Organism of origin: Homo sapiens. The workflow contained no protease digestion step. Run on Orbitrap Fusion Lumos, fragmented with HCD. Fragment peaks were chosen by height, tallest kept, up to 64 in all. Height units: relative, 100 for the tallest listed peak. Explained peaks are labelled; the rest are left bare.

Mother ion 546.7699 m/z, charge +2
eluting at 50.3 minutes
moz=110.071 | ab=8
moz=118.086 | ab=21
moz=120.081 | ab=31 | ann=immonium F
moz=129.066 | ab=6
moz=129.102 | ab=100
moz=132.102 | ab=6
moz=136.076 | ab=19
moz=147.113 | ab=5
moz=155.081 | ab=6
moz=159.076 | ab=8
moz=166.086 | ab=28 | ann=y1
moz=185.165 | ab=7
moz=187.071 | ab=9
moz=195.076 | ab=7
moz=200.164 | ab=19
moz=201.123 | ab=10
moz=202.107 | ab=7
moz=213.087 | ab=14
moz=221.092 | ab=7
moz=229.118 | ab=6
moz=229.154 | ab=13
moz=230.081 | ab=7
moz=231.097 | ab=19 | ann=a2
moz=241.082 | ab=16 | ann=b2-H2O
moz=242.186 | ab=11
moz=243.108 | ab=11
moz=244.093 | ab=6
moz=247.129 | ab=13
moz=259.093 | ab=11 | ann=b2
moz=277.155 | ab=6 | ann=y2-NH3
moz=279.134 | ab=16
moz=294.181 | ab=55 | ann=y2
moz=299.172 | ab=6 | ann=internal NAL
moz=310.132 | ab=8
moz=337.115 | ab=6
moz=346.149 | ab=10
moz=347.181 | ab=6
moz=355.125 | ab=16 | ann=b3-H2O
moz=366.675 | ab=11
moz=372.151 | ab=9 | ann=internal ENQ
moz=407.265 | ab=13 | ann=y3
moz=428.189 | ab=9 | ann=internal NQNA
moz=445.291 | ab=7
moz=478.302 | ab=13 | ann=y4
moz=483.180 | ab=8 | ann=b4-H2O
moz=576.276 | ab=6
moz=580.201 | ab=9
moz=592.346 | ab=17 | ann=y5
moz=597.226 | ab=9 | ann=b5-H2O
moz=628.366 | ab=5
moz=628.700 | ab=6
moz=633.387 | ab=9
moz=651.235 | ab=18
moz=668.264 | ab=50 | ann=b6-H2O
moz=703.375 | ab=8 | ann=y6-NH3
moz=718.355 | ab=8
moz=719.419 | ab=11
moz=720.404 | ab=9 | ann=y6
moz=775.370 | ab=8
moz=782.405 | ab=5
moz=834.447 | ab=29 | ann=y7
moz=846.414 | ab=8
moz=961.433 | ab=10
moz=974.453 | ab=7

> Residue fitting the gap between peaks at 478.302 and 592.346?
The two peaks differ by 114.044; this matches asparagine (N), residue mass 114.043.

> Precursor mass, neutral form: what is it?
The m/z less the proton mass (1.00728), all multiplied by 2, is 1091.525 Da.

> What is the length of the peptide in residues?
9 residues.

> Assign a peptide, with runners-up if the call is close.
EENQNALKF
Assignment confidence: 99%

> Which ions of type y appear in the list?
y1, y2, y3, y4, y5, y6 and y7.

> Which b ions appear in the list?
b2.